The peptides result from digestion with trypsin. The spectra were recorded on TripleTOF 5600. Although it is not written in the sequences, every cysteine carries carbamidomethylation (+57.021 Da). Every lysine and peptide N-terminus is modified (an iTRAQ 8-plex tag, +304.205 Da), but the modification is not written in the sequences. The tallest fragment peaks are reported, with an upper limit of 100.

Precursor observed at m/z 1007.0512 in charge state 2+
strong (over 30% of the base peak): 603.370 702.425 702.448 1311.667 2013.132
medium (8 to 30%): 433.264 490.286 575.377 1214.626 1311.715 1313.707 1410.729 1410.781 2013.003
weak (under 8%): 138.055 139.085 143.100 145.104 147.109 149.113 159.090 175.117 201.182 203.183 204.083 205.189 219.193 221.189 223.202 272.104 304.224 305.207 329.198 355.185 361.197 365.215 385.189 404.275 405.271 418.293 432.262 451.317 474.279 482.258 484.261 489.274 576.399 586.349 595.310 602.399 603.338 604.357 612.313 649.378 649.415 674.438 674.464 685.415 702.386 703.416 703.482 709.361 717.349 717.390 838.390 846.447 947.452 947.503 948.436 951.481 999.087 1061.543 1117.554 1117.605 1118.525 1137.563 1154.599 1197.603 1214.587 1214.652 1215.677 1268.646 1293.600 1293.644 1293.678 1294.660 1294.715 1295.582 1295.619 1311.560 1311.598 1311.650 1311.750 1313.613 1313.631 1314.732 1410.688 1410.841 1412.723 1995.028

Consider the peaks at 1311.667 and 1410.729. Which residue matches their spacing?
The difference is 99.062, which corresponds to valine (V), residue mass 99.068.

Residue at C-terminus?
Arginine (R)

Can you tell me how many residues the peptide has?
15 residues long.

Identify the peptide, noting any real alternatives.
QGIVPPGLTENELWR, confident, 99%

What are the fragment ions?
mz,ion
159.090,immonium W
175.117,y(1)
361.197,y(2)
365.215,internal-PPGL
405.271,a(1)
433.264,b(1)
474.279,y(3)
490.286,b(2)
575.377,a(3)
586.349,b(3)-17
603.370,b(3)
685.415,b(4)-17
702.448,b(4)
717.349,y(5)
947.452,y(7)
1117.554,y(9)
1197.603,y(10)-17
1214.626,y(10)
1293.644,y(11)-18
1294.660,y(11)-17
1311.667,y(11)
1410.729,y(12)
1410.781,b(11)

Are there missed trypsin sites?
Count: 0.

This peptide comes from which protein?
Sideroflexin-1 (SFXN1, A0ABI7ZSE8), residues 71 to 85.

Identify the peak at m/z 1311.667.
m/z 1311.667 represents y(11), namely the last 11 residues (PPGLTENELWR), charge 1+.